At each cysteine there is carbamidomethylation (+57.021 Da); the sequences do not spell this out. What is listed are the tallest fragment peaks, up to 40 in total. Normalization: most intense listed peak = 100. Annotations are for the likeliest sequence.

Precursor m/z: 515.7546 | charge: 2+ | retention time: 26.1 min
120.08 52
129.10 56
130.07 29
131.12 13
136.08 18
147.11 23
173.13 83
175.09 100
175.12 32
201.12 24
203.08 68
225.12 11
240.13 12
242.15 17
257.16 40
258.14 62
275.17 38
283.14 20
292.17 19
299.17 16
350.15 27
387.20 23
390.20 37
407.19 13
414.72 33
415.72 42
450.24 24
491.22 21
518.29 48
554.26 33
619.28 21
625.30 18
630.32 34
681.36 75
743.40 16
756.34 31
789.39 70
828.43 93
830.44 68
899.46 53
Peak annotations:
mz,ion
147.11,y1
275.17,y2
390.20,y3
518.29,y4
681.36,y5
828.43,y6
414.72,y6++
899.46,y7
450.24,y7++
203.08,b2
350.15,b3
756.34,b6
129.10,y1-H2O
257.16,y2-H2O
258.14,y2-NH3
175.09,a2
292.17,internal-YK
407.19,internal-YKD
554.26,internal-FYKD
120.08,immonium F
136.08,immonium Y
Peptide candidates:
- MAFYKDQK, probability 0.99
Modified residues: none
Elemental formula: C47H71N11O13S
Monoisotopic mass: 1029.4954 Da
Error: -0.7 ppm
Explained intensity: 62%
Precursor neutral mass: 1029.495 Da
Residues whose order the peaks leave open: none

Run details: The protein sample was treated with trypsin for digestion. MS instrument: Orbitrap Fusion.